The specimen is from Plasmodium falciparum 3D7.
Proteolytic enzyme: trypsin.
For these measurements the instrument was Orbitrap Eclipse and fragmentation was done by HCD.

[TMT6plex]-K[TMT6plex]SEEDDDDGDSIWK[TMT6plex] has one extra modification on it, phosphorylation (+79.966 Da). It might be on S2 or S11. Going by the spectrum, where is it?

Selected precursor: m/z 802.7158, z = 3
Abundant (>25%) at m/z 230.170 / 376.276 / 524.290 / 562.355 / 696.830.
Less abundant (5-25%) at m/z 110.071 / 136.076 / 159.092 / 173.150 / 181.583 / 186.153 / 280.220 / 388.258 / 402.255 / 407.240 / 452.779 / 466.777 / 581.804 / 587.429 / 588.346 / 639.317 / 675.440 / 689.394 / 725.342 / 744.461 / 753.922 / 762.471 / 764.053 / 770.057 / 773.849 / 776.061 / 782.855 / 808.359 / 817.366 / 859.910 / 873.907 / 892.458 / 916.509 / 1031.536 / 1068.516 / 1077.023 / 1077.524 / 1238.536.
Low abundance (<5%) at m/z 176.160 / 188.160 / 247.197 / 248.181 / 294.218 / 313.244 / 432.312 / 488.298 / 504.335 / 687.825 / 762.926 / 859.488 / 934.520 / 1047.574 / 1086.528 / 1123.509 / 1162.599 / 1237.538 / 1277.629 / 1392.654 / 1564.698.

Looking at b5++ at 524.290, b7++ at 639.317 and b8++ at 696.830, the match is with S11, not with S2. The site is S11: [TMT6plex]-K[TMT6plex]SEEDDDDGDS[Phospho]IWK[TMT6plex].

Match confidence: 99%
Ions assigned: W immonium at 159.092 | tag ion at 230.170 | b1++ at 294.218 | y1 at 376.276 | b3++ at 402.255 | b4++ at 466.777 | b5++ at 524.290 | y2 at 562.355 | b6++ at 581.804 | b1 at 587.429 | b7++ at 639.317 | y3 at 675.440 | b8-H2O++ at 687.825 | b8++ at 696.830 | b9++ at 725.342 | y4-H3PO4 at 744.461 | precursor-H3PO4+++ at 770.057 | b10-H2O++ at 773.849 | b10++ at 782.855 | b11-H3PO4++ at 817.366 | y5-H3PO4 at 859.488 | b12-H3PO4++ at 873.907 | y6-H3PO4 at 916.509 | y7-H3PO4 at 1031.536 | b5 at 1047.574 | b6 at 1162.599 | b7 at 1277.629 | b8 at 1392.654 | b10 at 1564.698